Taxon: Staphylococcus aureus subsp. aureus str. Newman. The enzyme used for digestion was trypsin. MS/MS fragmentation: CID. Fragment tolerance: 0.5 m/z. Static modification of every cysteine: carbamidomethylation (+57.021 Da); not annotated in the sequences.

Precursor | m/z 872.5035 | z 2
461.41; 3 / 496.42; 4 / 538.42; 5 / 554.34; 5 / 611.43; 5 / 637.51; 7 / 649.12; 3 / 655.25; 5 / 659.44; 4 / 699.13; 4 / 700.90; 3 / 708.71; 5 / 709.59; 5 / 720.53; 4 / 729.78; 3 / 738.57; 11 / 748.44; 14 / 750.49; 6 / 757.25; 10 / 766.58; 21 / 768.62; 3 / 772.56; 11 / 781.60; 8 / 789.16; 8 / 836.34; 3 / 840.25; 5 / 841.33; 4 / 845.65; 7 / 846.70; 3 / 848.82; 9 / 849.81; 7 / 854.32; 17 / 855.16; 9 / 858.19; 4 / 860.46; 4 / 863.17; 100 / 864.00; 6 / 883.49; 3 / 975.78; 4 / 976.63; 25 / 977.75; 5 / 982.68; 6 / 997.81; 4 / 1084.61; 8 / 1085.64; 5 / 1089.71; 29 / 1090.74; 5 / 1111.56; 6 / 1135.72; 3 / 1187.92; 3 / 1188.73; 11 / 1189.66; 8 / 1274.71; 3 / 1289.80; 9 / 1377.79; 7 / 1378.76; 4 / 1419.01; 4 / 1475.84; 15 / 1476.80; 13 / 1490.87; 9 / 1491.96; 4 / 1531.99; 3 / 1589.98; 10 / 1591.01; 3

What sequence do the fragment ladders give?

The precursor m/z of 872.5035 at charge 2+ translates to a neutral mass of 1742.992 Da.

The y series goes from the C-terminus, and its starting value is water plus a proton (19.018):
y 496.42: +477.40 = a stretch of undetermined residues
y 611.43: +115.01 = D
y 748.44: +137.01 = H
y 976.63: +228.19 = maybe D + L/I, or E + V, or M + P, or N + N; order not shown
y 1089.71: +113.08 = L/I
y 1188.73: +99.02 = V
y 1289.80: +101.07 = T
y 1531.99: +242.19 = maybe E + L/I, or K/Q + N; order not shown
Final y -> MH+: 212.01 = maybe D + P, or L/I + V; order not shown

With a proton (1.007) as the starting point, the b ladder from the N-terminus reads:
b 768.62: +767.61 = a stretch of undetermined residues
b 1377.79: +609.17 = a stretch of undetermined residues
b 1490.87: +113.08 = L/I
b 1589.98: +99.11 = V
Subtracting water and the last b ion from MH+: 136.01 = a stretch of undetermined residues

Given the precursor mass, the b ion at 1377.79 and the y ion at 496.42 break bonds that are 129.20 apart: E

What the steps support is {212.01}{242.19}TVL{228.19}HDELV{136.01}; they leave the rest open. L stands for leucine or isoleucine, which have the same mass.

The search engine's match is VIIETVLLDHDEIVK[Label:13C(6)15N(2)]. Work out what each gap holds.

The gap of 212.01 is VI, calculated 212.152.
The gap of 242.19 is IE, calculated 242.127.
The gap of 228.19 is LD, calculated 228.111.
The gap of 136.01 is K[Label:13C(6)15N(2)], calculated 136.109.
Total: 1742.991 Da calculated, 1742.992 Da from the precursor.

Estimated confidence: 99%
Labelled peaks:
* 496.42 = y4
* 611.43 = y5
* 748.44 = y6
* 976.63 = y8
* 1089.71 = y9
* 1188.73 = y10
* 1289.80 = y11
* 1531.99 = y13
* 766.58 = y13^2
* 768.62 = b7
* 1377.79 = b12
* 1490.87 = b13
* 1589.98 = b14
* 538.42 = b5-H2O
* 637.51 = b6-H2O
* 750.49 = b7-H2O
* 863.17 = parent-H2O^2
* 977.75 = y8 isotope
* 1090.74 = y9 isotope
* 1189.66 = y10 isotope
* 1378.76 = b12 isotope
* 1491.96 = b13 isotope
* 1591.01 = b14 isotope